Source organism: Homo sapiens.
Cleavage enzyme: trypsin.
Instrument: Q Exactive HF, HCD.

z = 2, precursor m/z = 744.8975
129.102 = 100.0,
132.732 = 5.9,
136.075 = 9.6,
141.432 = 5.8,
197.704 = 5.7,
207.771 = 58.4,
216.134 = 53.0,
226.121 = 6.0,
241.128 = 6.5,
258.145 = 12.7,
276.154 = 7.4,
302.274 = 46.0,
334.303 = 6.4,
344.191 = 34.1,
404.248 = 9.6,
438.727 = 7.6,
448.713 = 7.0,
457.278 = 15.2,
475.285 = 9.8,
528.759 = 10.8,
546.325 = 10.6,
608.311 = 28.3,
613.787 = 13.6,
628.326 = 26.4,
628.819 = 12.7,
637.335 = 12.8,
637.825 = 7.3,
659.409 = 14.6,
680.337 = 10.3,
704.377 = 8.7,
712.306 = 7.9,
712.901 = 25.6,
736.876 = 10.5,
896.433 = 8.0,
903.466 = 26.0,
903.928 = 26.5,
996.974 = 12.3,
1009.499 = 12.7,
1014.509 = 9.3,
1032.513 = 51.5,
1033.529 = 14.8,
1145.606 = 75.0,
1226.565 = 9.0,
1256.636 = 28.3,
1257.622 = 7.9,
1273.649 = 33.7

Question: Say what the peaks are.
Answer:
y2 276.154
y3 404.248
y4 475.285
y5 546.325
y6 659.409
y8 903.466
y9 1032.513
y10 1145.606
y11 1273.649
y11^2 637.335
b2 216.134
b3 344.191
b4 457.278
b9 1014.509
y1-H2O 129.102
y2-H2O 258.145
y11-NH3 1256.636
y11-H2O^2 628.326
y11-NH3^2 628.819

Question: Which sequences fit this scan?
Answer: SKQLEEDIAAKEK, probability 99%

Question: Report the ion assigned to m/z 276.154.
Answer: m/z 276.154 is identified as y2, representing the last 2 residues (EK), charge 1+.

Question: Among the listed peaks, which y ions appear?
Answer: y2, y3, y4, y5, y6, y8, y9, y10 and y11.

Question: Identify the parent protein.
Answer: Isoform 6 of Tropomyosin alpha-1 chain (TPM1, P09493-6), residues 36 to 48.